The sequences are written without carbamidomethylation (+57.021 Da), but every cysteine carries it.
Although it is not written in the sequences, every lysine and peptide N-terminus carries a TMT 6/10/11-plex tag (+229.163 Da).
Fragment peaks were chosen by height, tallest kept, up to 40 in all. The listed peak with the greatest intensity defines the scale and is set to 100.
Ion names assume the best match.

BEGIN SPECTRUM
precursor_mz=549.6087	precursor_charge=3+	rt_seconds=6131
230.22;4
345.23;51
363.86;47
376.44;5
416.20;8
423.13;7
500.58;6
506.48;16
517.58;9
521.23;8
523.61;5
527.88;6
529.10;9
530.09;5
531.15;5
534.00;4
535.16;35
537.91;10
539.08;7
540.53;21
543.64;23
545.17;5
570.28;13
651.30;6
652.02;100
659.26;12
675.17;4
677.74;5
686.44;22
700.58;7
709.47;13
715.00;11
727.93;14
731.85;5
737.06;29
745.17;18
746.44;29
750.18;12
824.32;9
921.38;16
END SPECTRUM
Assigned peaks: 423.13 = y3, 570.28 = y4, 363.86 = y5++, 652.02 = y10++, 345.23 = b1, 416.20 = b2, 545.17 = b3, 659.26 = b4, 921.38 = b6, 686.44 = b9++, 737.06 = b10++, 727.93 = b10-H2O++, 543.64 = parent-H2O+++
Best hit: N(+0.98)AENFDRFFTR
Confidence: 0.98
Molecular formula: C71[13C]4H108N19[15N]O22
Precursor error: -0.5 ppm
Explained intensity: 56%
Bond coverage: 9 of 10
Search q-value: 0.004
Protein: Isoform Beta-II of Protein kinase C beta type (Prkcb, P68404-2)
Species: Mus musculus
Order not shown by the fragments: F5-D6

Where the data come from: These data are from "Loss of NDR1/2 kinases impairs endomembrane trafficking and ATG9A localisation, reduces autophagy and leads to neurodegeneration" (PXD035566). Taxon: Mus musculus. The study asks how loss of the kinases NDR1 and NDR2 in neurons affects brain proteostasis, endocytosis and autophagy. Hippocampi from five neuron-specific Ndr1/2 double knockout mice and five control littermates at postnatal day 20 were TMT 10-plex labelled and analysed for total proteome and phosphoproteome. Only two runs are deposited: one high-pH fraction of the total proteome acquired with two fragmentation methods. Sample conditions: strain: C57BL/6J background; material: hippocampus; time: postnatal day 20; extract: total proteome (phospho-enrichment flow-through), high-pH reversed-phase fraction; tmt mix: 5 control and 5 Ndr1/2 double knockout hippocampi; fraction: high-pH fraction 4. Digested with trypsin. Spectra were recorded on Orbitrap Eclipse using CID fragmentation. Fragment m/z values are accurate only to about 0.5.